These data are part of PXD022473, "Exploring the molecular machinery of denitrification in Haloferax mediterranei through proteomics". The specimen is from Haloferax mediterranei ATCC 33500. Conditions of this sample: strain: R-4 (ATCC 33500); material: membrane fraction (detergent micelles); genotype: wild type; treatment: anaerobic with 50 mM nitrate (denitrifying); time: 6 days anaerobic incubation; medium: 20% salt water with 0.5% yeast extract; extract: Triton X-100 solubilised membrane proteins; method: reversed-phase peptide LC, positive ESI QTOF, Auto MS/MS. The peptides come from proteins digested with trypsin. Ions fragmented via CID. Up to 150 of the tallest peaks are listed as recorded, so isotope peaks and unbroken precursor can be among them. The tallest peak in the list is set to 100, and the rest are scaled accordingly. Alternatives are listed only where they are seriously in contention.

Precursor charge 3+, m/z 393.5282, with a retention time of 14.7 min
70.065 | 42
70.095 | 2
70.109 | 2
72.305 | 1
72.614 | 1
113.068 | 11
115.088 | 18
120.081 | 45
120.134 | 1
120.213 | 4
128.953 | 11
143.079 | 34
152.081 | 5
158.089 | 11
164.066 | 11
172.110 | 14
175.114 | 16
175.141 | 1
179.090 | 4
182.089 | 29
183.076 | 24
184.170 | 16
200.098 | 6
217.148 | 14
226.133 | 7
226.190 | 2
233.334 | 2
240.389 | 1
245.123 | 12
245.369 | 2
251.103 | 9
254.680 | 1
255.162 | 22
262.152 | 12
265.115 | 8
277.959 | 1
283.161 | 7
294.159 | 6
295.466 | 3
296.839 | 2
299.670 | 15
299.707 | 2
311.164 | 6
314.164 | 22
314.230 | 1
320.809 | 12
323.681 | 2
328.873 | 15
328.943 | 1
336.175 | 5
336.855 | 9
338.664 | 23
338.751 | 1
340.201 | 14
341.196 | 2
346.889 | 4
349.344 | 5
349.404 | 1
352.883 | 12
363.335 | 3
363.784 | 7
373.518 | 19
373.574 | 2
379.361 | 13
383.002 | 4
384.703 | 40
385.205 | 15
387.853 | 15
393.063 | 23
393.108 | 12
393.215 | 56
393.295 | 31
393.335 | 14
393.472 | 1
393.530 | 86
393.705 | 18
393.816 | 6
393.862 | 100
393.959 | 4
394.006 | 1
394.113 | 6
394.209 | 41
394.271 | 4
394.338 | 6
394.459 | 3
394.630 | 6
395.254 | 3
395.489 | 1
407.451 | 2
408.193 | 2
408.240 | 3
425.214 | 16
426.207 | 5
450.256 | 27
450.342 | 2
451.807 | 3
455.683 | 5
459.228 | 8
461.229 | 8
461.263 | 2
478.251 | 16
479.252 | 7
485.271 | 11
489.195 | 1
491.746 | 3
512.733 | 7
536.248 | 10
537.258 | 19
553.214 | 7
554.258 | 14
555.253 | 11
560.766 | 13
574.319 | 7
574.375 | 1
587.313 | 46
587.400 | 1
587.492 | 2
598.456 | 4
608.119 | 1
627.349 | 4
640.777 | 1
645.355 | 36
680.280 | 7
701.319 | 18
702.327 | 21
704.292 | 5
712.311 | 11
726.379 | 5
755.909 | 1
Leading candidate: RPSHFEYSR - almost certain, 99%
Chemical formula: C52H75N17O15; Theoretical neutral mass: 1177.5629 Da; Mass error: -0.1 ppm; Matched intensity: 30%; Cleavages seen: 5 of 8; Protein match: Hydrolase (HFX_2561, I3R7N2); Position in protein: 18-26; Precursor neutral mass: 1177.563 Da
Ion assignments: 262.152 y_2, 425.214 y_3, 554.258 y_4, 701.319 y_5, 341.196 b_3, 478.251 b_4, 158.089 y_1-NH3, 245.123 y_2-NH3, 408.193 y_3-NH3, 536.248 y_4-H2O, 461.229 b_4-NH3, 450.256 a_4, 387.853 prec-NH3³⁺, 393.530 prec³⁺, 70.065 P immonium, 120.081 F immonium, 393.862 prec³⁺ 13C, 479.252 b_4 13C